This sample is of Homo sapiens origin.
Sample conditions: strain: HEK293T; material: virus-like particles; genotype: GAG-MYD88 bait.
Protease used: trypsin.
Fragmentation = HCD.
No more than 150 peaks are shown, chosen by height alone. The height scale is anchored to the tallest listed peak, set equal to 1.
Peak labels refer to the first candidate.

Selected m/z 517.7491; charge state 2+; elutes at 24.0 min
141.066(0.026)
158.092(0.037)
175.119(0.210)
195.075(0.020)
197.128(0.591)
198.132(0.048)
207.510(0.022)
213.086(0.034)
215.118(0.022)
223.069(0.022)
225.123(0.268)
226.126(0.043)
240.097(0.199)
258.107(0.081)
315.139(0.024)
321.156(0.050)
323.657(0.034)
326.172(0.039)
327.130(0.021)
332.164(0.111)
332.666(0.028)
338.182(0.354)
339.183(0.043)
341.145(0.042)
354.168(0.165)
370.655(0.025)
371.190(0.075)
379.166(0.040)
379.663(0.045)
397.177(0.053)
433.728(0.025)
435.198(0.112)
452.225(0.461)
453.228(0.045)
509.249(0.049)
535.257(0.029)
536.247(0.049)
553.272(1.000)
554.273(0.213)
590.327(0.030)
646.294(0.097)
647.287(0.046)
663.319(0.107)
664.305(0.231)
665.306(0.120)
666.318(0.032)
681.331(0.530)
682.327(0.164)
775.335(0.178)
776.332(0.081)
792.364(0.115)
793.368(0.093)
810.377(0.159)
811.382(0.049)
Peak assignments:
- y1, 175.119
- y2, 338.182
- y3, 452.225
- y4, 553.272
- y5, 681.331
- y6, 810.377
- b2, 225.123
- b3, 354.168
- y1-NH3, 158.092
- y2-NH3, 321.156
- y3-NH3, 435.198
- y4-H2O, 535.257
- y4-NH3, 536.247
- y5-H2O, 663.319
- y5-NH3, 664.305
- y5-H2O^2+, 332.164
- y6-H2O, 792.364
- y6-NH3^2+, 397.177
- a2, 197.128
- a3, 326.172
- EQ-H2O internal, 240.097
- EQ internal, 258.107
- LEQ internal, 371.190
- a2 13C, 198.132
- b2 13C, 226.126
- y5-H2O^2+ 13C, 332.666
- y2 13C, 339.183
- y3 13C, 453.228
- y4 13C, 554.273
- y5-NH3 13C, 665.306
- y6-H2O 13C, 793.368
- y6 13C, 811.382
Proposed sequence: [Gln->pyro-Glu]-QLEQTNYR
Reliability: 99%
Formula: C44H67N13O16; Monoisotopic mass: 1033.4829 Da; Share of listed intensity explained: 84%; Bonds covered: 6 of 7; Precursor neutral mass: 1033.484 Da